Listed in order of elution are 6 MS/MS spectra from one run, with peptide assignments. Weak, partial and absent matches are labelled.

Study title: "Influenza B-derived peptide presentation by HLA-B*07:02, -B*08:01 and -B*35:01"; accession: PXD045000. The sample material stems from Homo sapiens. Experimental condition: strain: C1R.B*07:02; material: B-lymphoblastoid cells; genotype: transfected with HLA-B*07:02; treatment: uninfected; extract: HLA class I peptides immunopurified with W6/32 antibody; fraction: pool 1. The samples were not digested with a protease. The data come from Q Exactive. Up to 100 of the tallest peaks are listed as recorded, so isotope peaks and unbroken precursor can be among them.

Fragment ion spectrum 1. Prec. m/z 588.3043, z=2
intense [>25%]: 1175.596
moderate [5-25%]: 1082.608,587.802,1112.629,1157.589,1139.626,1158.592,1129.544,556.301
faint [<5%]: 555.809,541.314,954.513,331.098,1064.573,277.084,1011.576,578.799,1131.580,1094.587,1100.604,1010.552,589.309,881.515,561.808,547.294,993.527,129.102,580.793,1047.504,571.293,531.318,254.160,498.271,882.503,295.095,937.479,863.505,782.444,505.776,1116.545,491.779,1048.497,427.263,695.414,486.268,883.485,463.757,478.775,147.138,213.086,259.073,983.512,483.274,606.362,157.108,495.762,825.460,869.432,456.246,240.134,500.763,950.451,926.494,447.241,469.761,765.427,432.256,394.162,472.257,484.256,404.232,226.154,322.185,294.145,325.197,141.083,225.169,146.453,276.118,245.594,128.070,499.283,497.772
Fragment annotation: {"295.10": "y2 +EM[Oxidation]", "394.16": "y3 +V", "950.45": "y9", "1047.50": "y10 +P", "226.15": "b2 +KP", "695.41": "b7", "782.44": "b8 +S", "881.52": "b9 +V", "1010.55": "b10 +E", "505.78": "b10²⁺", "277.08": "y2-H2O", "983.51": "y10-CH4SO", "322.19": "b3-H2O", "254.16": "b5-H2O²⁺", "606.36": "b6-H2O", "765.43": "b8-NH3", "863.51": "b9-H2O", "432.26": "b9-H2O²⁺", "993.53": "b10-NH3"}
Sequence: KPNGKVASVEM[Oxidation] - 90%
Theoretical neutral mass: 1174.6016 Da
Protein: Asparagine synthetase [glutamine-hydrolyzing] (ASNS, P08243)
Species: Homo sapiens
Order not shown by the fragments: N3-A7

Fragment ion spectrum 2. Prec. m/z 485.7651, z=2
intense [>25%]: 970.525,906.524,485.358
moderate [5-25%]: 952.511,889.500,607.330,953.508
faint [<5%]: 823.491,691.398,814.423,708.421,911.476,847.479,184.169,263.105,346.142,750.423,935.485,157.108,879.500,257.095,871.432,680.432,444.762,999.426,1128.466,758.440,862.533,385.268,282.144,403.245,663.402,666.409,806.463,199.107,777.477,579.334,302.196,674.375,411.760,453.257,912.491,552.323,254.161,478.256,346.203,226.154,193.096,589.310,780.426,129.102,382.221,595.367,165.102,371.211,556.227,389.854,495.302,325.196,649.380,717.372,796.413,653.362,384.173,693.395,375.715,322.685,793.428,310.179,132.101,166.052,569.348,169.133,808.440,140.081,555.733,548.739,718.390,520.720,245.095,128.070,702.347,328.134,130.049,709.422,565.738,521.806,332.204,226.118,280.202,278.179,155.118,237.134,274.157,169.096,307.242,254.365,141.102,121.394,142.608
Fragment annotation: {"166.05": "y1 +M[Oxidation]", "263.11": "y2 +P", "589.31": "y5 +LGR", "717.37": "y6 +Q", "814.42": "y7 +P", "254.16": "b2 +RP", "382.22": "b3 +Q", "495.30": "b4 +L", "552.32": "b5 +G", "708.42": "b6 +R", "403.25": "b7²⁺ +P", "199.11": "y2-CH4SO", "245.10": "y2-H2O", "750.42": "y7-CH4SO", "237.13": "b2-NH3", "691.40": "b6-NH3", "346.20": "b6-NH3²⁺", "680.43": "a6", "970.53": "p", "709.42": "b6 iso1"}
Sequence: RPQLGRPM[Oxidation] - 80%; something unlisted - 20%

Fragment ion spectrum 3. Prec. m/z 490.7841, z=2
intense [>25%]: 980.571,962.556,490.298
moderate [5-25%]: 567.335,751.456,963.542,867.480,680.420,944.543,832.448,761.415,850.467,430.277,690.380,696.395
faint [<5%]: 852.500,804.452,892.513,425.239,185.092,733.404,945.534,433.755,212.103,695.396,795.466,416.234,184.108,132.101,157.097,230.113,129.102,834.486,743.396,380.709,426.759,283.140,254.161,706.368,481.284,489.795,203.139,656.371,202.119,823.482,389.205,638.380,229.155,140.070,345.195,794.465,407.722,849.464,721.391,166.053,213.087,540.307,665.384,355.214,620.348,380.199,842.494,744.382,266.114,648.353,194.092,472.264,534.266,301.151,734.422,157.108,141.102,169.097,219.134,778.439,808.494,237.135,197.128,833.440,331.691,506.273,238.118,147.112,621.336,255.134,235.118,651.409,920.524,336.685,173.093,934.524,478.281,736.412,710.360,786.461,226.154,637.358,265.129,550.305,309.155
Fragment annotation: {"132.10": "y1 +L", "203.14": "y2 +A", "430.28": "y4 +RA", "567.34": "y5 +H", "680.42": "y6 +L", "751.46": "y7 +A", "852.50": "y8 +T", "426.76": "y8²⁺", "230.11": "b2 +QT", "301.15": "b3 +A", "778.44": "b7", "849.46": "b8 +A", "425.24": "b8²⁺", "550.31": "y5-NH3", "734.42": "y7-NH3", "834.49": "y8-H2O", "212.10": "b2-H2O", "213.09": "b2-NH3", "283.14": "b3-H2O", "534.27": "b5-NH3", "345.20": "b6-H2O²⁺", "380.71": "b7-H2O²⁺", "832.45": "b8-NH3", "416.23": "b8-H2O²⁺", "202.12": "a2"}
Sequence: QTALHRAAL - 99%
Theoretical neutral mass: 979.5563 Da
Protein: Poly [ADP-ribose] polymerase tankyrase-1 (TNKS, O95271)
Species: Homo sapiens
Order not shown by the fragments: R6-A7

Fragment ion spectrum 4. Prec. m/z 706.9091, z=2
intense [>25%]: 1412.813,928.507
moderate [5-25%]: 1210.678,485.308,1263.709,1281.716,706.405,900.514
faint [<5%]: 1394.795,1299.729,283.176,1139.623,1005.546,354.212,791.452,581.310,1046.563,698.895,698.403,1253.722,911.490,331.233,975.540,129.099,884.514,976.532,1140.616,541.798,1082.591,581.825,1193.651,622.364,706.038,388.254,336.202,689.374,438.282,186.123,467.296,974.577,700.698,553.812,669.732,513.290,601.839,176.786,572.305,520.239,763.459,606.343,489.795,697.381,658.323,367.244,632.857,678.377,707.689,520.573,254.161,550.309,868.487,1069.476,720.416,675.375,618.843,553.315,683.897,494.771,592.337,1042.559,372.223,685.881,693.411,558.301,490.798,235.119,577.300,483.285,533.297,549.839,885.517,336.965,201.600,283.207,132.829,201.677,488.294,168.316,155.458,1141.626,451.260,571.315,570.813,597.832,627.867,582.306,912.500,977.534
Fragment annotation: {"331.23": "y3 +KAL", "388.25": "y4 +G", "485.31": "y5 +P", "622.36": "y6 +H", "975.54": "y10", "1046.56": "y11 +A", "601.84": "y12²⁺ +R", "1299.73": "y13 +P", "367.24": "b3 +LPR", "438.28": "b4 +A", "720.42": "b7 +PGQ", "791.45": "b8 +A", "928.51": "b9 +H", "513.29": "b10²⁺ +P", "1082.59": "b11 +G", "541.80": "b11²⁺", "1210.68": "b12 +K", "1281.72": "b13 +A", "911.49": "b9-NH3", "1193.65": "b12-NH3", "1263.71": "b13-H2O", "763.46": "a8", "900.51": "a9", "1253.72": "a13", "1412.81": "p", "283.18": "int(PGK)", "354.21": "int(PGKA)", "912.50": "b9-NH3 iso1"}
Sequence: LPRAPGQAHPGKAL - 90%
Theoretical neutral mass: 1411.8048 Da
Protein: Putative ATP-dependent DNA helicase DDX12 (DDX12P, Q92771)
Species: Homo sapiens
Order not shown by the fragments: P5-Q7

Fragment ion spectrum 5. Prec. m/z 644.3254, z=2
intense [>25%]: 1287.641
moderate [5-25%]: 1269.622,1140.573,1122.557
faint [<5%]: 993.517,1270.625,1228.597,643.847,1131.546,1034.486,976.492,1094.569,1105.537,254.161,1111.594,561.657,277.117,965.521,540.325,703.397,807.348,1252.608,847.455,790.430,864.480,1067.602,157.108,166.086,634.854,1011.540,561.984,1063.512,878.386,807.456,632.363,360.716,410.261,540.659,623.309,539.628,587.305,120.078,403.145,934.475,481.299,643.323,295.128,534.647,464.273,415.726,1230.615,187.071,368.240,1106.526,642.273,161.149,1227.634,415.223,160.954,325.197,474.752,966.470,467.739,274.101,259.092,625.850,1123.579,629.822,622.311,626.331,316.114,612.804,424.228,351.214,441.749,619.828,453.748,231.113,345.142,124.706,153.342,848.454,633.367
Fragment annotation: {"166.09": "y1 +F", "295.13": "y2 +E", "807.35": "y8", "878.39": "y9 +A", "1034.49": "y10 +R", "1131.55": "y11 +P", "254.16": "b2 +RP", "410.26": "b3 +R", "481.30": "b4 +A", "325.20": "b6²⁺ +PA", "360.72": "b7²⁺ +A", "807.46": "b8 +S", "864.48": "b9 +G", "993.52": "b10 +E", "1122.56": "b11 +E", "277.12": "y2-H2O", "464.27": "b4-NH3", "632.36": "b6-NH3", "703.40": "b7-NH3", "790.43": "b8-NH3", "847.46": "b9-NH3", "424.23": "b9-NH3²⁺", "976.49": "b10-NH3", "1105.54": "b11-NH3", "965.52": "a10", "1094.57": "a11", "1287.64": "p", "120.08": "Imm-F", "633.37": "b6-NH3 iso1", "848.45": "b9-NH3 iso1"}
Sequence: RPRAPAASGEEF - 90%
Theoretical neutral mass: 1286.6367 Da
Protein: Tetraspanin-33 (TSPAN33, Q86UF1)
Species: Homo sapiens
Order not shown by the fragments: P5-A6

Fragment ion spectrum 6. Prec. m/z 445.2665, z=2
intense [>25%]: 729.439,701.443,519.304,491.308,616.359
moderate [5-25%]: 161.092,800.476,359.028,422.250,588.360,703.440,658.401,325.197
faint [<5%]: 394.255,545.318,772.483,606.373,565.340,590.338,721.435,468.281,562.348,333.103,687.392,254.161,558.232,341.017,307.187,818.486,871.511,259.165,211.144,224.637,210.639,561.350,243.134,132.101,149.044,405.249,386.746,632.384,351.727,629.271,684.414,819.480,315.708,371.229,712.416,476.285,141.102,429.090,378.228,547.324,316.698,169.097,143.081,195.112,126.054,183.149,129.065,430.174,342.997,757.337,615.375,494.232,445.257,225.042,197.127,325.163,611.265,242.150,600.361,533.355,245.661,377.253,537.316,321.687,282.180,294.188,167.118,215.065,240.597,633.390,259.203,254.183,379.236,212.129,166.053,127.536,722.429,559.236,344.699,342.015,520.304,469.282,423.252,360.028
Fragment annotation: {"161.09": "y2 +AA", "371.23": "y4 +PL", "468.28": "y5 +P", "721.44": "y7 +RP", "818.49": "y8 +P", "169.10": "b2 +AP", "325.20": "b3 +R", "422.25": "b4 +P", "519.30": "b5 +P", "616.36": "b6 +P", "729.44": "b7 +L", "800.48": "b8 +A", "143.08": "y2-H2O", "307.19": "b3-H2O", "712.42": "b7-NH3", "141.10": "a2", "394.26": "a4", "491.31": "a5", "588.36": "a6", "701.44": "a7", "772.48": "a8", "167.12": "int(PP-CO)", "183.15": "int(PL-CO)", "195.11": "int(PP)", "211.14": "int(PL)", "254.16": "int(PR)", "282.18": "int(PLA)", "379.24": "int(PPLA)", "405.25": "int(PPPL)", "476.29": "int(PPPLA)", "545.32": "int(PRPPP)", "658.40": "int(PRPPPL)", "423.25": "b4 iso1", "469.28": "y5 iso1", "520.30": "b5 iso1"}
Sequence: APRPPPLAA - 95%
Theoretical neutral mass: 888.5181 Da
Protein: LON peptidase N-terminal domain and RING finger protein 1 (LONRF1, Q17RB8)
Species: Homo sapiens
Order not shown by the fragments: none